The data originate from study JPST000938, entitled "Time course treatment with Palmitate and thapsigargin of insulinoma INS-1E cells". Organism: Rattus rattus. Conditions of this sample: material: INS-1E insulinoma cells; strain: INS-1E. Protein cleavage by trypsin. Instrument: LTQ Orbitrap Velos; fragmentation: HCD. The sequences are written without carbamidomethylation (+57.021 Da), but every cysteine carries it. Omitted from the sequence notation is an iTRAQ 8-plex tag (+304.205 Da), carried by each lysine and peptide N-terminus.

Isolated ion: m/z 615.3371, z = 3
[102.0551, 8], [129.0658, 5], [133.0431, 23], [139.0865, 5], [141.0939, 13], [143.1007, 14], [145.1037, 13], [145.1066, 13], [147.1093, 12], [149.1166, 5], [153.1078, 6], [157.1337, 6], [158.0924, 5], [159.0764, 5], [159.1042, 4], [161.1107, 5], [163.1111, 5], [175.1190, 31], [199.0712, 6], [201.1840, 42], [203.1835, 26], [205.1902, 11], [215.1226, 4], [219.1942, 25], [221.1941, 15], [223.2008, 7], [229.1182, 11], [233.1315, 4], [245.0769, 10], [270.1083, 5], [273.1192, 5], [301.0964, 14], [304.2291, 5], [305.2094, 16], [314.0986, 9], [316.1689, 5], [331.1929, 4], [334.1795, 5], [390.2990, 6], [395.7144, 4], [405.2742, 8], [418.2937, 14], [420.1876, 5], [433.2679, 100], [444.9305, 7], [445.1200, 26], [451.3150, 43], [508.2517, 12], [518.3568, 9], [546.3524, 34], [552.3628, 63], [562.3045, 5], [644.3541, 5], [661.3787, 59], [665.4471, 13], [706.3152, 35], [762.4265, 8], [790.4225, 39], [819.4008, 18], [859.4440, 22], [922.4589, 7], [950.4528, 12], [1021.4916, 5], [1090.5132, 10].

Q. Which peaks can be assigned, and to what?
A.
451.3150 → y1
552.3628 → y2
665.4471 → y3
433.2679 → b1
546.3524 → b2
661.3787 → b3
790.4225 → b4
950.4528 → b5
1021.4916 → b6
644.3541 → b3-17
1090.5132 → b7-18
405.2742 → a1
518.3568 → a2
762.4265 → a4
922.4589 → a5
159.0764 → int. AS
229.1182 → int. LD
245.0769 → int. DE
102.0551 → imm(E)
133.0431 → imm(C(cam))
305.2094 → intact tag

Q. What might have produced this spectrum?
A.
1. QLDECASAITK	firm